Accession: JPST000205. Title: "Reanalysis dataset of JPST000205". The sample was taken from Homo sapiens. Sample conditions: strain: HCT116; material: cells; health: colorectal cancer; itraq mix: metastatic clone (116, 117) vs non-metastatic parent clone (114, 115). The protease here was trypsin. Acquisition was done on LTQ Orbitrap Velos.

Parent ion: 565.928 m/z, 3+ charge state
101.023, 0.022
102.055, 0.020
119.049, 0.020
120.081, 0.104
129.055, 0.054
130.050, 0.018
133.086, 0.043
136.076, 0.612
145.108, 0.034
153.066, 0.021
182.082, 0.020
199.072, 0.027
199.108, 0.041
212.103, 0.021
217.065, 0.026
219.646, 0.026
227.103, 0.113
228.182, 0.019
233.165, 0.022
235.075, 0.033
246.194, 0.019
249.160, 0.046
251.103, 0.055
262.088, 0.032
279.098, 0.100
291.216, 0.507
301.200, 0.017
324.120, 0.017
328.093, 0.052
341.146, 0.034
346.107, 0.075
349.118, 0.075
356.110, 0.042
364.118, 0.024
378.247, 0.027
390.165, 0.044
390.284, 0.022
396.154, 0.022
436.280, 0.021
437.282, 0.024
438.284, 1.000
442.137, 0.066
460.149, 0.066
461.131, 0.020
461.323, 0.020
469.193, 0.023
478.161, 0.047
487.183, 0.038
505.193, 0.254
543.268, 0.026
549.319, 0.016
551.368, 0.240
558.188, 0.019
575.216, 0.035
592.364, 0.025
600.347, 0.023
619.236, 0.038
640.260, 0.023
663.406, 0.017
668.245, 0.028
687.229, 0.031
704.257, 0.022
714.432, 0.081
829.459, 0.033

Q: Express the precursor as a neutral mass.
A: 1694.762 Da. Working: subtract the proton mass 1.00728 from the m/z, then multiply by 3.

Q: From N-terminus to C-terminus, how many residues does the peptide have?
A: The peptide is 12 residues long.

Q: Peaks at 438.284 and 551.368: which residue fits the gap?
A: A residue mass of 113.084, that of leucine or isoleucine (L/I), matches the observed gap of 113.084.

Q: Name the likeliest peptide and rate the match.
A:
- [Acetyl]-SSM[Oxidation]NPEYDYLFK[iTRAQ4plex]	very high

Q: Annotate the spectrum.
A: 102.055 (a(1)), 120.081 (imm. F), 130.050 (b(1)), 136.076 (imm. Y), 199.072 (b(2)-H2O), 199.108 (PE-CO internal), 212.103 (NP internal), 217.065 (SM[Oxidation]-H2O internal), 219.646 (y(2) 2+), 227.103 (PE internal), 235.075 (SM[Oxidation] internal), 251.103 (YD-CO internal), 262.088 (M[Oxidation]N internal), 279.098 (YD internal), 291.216 (y(1)), 341.146 (NPE internal), 346.107 (b(3)-H2O), 349.118 (SM[Oxidation]N internal), 364.118 (b(3)), 390.165 (PEY internal), 438.284 (y(2)), 460.149 (b(4)-H2O), 461.131 (b(4)-NH3), 478.161 (b(4)), 505.193 (PEYD internal), 551.368 (y(3)), 558.188 (b(5)-NH3), 575.216 (b(5)), 640.260 (b(6)-CH4SO), 687.229 (b(6)-NH3), 704.257 (b(6)), 714.432 (y(4)), 829.459 (y(5))

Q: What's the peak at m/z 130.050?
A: The peak at m/z 130.050 is the ion b(1), which here means the first residue (S), charge 1+.

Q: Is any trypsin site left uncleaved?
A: Count: 0.

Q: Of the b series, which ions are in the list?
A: b1, b3, b4, b5 and b6.

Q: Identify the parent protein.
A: Ras-related protein Rab-1A (RAB1A, P62820), residues 2 to 13.